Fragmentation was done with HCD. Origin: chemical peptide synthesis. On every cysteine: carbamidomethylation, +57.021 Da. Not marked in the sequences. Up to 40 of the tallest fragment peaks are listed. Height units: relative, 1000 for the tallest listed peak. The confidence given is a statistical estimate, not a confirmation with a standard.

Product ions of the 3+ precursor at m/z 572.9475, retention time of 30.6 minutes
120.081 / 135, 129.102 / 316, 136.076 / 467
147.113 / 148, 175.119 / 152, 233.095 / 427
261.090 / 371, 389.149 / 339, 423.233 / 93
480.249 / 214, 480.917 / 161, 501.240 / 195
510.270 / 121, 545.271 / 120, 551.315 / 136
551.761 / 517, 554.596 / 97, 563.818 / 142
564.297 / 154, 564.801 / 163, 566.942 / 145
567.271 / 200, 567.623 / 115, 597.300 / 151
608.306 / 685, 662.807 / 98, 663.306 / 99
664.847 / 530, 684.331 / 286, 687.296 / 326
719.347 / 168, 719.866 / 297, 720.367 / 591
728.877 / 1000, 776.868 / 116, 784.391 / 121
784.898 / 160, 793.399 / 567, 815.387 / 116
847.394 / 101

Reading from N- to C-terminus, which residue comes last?
Arginine, i.e. R.

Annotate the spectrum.
175.119	y1
233.095	a2
261.090	b2
389.149	b3
501.240	y8(2+)
551.761	y9(2+)
566.942	prec-18(3+)
567.271	prec-17(3+)
608.306	y10(2+)
664.847	y11(2+)
687.296	y6
719.866	y12-18(2+)
720.367	y12-17(2+)
728.877	y12(2+)
784.391	y13-18(2+)
784.898	y13-18(2+)+i
793.399	y13(2+)
815.387	y7

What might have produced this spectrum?
MEQLLTWKGTCGHR (0.99)

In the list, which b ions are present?
b2 and b3.

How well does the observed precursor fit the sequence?
Computed m/z 572.9485, giving -1.7 ppm error.

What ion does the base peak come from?
You are looking at y12(2+) at m/z 728.877, which corresponds to the last 12 residues (QLLTWKGTCGHR), charge 2+.